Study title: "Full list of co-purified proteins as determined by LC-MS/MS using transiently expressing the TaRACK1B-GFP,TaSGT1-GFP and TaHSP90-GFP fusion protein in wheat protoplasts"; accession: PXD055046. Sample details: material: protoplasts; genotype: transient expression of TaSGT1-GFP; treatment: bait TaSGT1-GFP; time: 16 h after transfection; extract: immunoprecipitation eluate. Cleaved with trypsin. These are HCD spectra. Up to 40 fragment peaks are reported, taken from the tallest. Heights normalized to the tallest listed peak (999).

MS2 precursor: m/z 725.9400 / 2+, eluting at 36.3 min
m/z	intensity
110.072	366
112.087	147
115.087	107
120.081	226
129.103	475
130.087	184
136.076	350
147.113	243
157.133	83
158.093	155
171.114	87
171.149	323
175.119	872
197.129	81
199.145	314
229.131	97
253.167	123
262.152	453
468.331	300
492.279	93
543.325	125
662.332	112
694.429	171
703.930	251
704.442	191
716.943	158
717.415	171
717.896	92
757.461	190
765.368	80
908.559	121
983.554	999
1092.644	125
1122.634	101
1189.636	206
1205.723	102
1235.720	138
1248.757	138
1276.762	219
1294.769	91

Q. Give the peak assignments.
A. 175.119 is y_1+; 543.325 is y_5+; 757.461 is y_7+; 983.554 is y_9+; 492.279 is y_9++; 199.145 is b_2+; 468.331 is b_4+; 694.429 is b_6+; 908.559 is b_8+; 1092.644 is b_10+; 1205.723 is b_11+; 1276.762 is b_12+; 158.093 is y_1-NH3+; 229.131 is y_2-NH3+; 1122.634 is y_10-NH3+; 1235.720 is y_11-NH3+; 171.149 is a_2+; 716.943 is parent-H2O++; 112.087 is imm. R-NH3

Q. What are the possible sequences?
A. VVLRPEITPSLAR
ID confidence: near certain, 99%
Other contenders: none in contention

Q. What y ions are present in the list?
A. y1, y5, y7 and y9.